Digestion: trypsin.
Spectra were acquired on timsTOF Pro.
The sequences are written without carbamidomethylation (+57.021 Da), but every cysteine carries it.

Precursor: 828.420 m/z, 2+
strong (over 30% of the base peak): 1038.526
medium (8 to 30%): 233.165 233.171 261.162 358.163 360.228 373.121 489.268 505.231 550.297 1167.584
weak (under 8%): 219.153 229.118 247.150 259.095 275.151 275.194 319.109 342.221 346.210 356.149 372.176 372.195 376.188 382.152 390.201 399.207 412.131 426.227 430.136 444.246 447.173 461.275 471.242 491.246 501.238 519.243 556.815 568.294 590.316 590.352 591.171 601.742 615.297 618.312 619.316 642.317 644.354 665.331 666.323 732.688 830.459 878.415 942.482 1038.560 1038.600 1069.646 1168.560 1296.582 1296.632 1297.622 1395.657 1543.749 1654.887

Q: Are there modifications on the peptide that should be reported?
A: None to report.

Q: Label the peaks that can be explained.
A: {"y4": 550.297, "y5": 665.331, "y7++": 471.242, "y8": 1038.526, "y9": 1167.584, "y10": 1296.632, "y11": 1395.657, "b2": 261.162, "b3": 360.228, "b4": 489.268, "b5": 618.312, "b3-H2O": 342.221, "a2": 233.165, "a4": 461.275, "a5": 590.316, "int VE": 229.118, "int EE": 259.095, "int VEE": 358.163, "int FVE": 376.188, "int FVEE": 505.231}

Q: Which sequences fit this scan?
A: IFVEEPIYDEFVR (confidence 99%)

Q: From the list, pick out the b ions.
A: b2, b3, b4 and b5.